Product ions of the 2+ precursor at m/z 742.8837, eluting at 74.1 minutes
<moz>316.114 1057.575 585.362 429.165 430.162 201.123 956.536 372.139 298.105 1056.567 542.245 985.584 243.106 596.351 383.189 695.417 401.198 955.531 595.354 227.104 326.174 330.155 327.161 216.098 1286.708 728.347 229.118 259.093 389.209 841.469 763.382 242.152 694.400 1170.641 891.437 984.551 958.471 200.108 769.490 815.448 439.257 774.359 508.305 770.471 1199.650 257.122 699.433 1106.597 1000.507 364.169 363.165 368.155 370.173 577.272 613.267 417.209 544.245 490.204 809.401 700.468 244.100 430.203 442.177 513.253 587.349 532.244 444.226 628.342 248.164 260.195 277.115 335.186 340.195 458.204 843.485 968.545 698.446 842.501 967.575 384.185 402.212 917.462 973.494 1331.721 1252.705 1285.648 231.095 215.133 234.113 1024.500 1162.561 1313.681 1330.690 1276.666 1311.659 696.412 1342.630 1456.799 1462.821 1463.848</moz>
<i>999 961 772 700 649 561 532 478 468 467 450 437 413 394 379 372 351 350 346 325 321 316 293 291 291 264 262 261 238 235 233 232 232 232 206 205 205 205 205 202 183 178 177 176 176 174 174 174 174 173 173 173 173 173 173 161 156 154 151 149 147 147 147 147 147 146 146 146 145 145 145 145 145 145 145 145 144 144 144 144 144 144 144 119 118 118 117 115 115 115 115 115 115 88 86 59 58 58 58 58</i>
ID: EADITNFVSFITK
Probability correct: 0.90
Monoisotopic mass: 1483.7559 Da
Precursor mass error: -2.0 ppm
Explained intensity: 14%
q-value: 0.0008
Species: Oncorhynchus mykiss
Fragment ions: 248.164 -> y2 | 298.105 -> b3-H2O | 316.114 -> b3 | 508.305 -> y4 | 595.354 -> y5 | 694.400 -> y6 | 841.469 -> y7 | 955.531 -> y8 | 1056.567 -> y9

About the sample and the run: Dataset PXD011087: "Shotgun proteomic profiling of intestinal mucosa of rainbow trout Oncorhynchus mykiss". Sample species: Oncorhynchus mykiss. Conditions of this sample: material: posterior intestinal mucosa; treatment: Yersinia ruckeri biotype 2 (A7959-11) bath exposure; time: 3 days post exposure; extract: FASP tryptic digest. The proteins had been digested by trypsin. Instrument for these spectra: TripleTOF 5600.